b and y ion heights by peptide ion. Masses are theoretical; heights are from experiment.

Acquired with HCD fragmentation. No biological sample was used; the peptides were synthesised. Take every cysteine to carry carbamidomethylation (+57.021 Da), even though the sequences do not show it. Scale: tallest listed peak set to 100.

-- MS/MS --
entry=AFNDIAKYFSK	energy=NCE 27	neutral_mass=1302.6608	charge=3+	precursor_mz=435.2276
mz	relative abundance	Annotation
147.113	6.00	y1
219.113	12.00	b2
234.145	10.00	y2
336.689	2.00	y5^2+
372.208	3.00	y6^2+
381.213	6.00	y3
428.750	11.00	y7^2+
448.183	2.00	b4
462.235	2.00	b8^2+
486.263	14.00	y8^2+
535.769	2.00	b9^2+
543.285	100.00	y9^2+
544.277	25.00	y4
616.819	66.99	y10^2+
672.372	9.00	y5
743.409	31.01	y6
856.493	11.00	y7
971.520	8.00	y8
1085.563	1.00	y9

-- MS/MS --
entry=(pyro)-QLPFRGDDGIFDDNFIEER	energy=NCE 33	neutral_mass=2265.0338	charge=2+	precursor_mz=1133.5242
mz	relative abundance	Annotation
175.119	50.00	y1
304.162	60.01	y2
322.176	7.00	b3
433.204	12.00	y3
546.288	7.00	y4
625.346	12.00	b5
682.367	2.00	b6
693.357	5.00	y5
797.394	33.01	b7
807.400	62.99	y6
860.884	4.00	b15^2+
899.406	1.00	y15^2+
912.421	100.00	b8
922.427	45.00	y7
969.442	4.00	b9
1021.466	4.00	y17^2+
1037.453	6.00	y8
1082.526	10.00	b10
1184.522	10.00	y9
1229.595	5.00	b11
1297.606	2.00	y10
1344.622	23.00	b12
1354.627	47.00	y11
1459.649	22.00	b13
1469.654	10.00	y12
1573.692	4.00	b14
1584.681	1.00	y13
1641.703	6.00	y14
1720.760	2.00	b15
1833.844	2.00	b16
1962.887	2.00	b17

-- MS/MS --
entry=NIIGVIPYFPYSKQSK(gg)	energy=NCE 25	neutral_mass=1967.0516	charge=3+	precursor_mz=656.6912
mz	relative abundance	Annotation
228.134	60.99	b2
341.218	16.00	b3
398.240	4.00	b4
476.246	27.00	y3
497.308	7.00	b5
549.783	10.00	y8^2+
604.341	2.00	y4
610.392	7.00	b6
679.841	100.00	y10^2+
691.373	5.00	y5
707.445	2.00	b7
736.383	23.00	y11^2+
785.917	1.00	y12^2+
814.428	12.00	y13^2+
854.437	3.00	y6
870.508	4.00	b8
870.970	29.00	y14^2+
951.489	38.99	y7
1017.577	1.00	b9
1098.558	8.00	y8
1261.621	3.00	y9
1358.674	36.01	y10

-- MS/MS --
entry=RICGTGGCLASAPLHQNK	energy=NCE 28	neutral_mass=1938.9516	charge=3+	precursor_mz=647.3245
mz	relative abundance	Annotation
147.113	3.03	y1
261.156	6.06	y2
351.671	3.03	b7^2+
368.709	33.33	y6^2+
389.214	6.06	y3
404.227	9.09	y7^2+
430.223	6.06	b3
431.687	27.27	b8^2+
447.743	12.12	y8^2+
483.262	12.12	y9^2+
488.229	33.33	b9^2+
523.747	21.22	b10^2+
526.273	18.18	y4
539.804	6.06	y10^2+
567.263	12.12	b11^2+
588.292	6.06	b5
639.357	3.03	y5
645.314	6.06	b6
702.335	15.15	b7
736.410	100.00	y6
776.380	6.06	b15^2+
807.447	21.22	y7
840.409	6.06	b16^2+
862.366	72.71	b8
894.479	63.62	y8
897.430	6.06	b17^2+
965.516	36.35	y9
975.450	24.24	b9
1046.487	12.12	b10
1078.600	6.06	y10
1133.519	6.06	b11
1204.556	12.12	b12

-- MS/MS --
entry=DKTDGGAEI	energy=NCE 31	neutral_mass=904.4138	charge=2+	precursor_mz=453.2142
mz	relative abundance	Annotation
132.102	100.00	y1
244.129	17.00	b2
345.177	8.00	b3
460.204	14.00	b4
517.225	4.00	b5
574.247	28.00	b6
645.284	42.99	b7
774.326	38.99	b8

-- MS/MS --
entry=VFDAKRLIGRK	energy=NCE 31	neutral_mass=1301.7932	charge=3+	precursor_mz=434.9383
mz	relative abundance	Annotation
147.113	3.00	y1
247.144	4.00	b2
362.171	1.00	b3
371.756	2.00	y6^2+
435.803	3.00	y7^2+
471.322	28.00	y8^2+
528.835	91.02	y9^2+
586.404	1.00	y5
602.370	100.00	y10^2+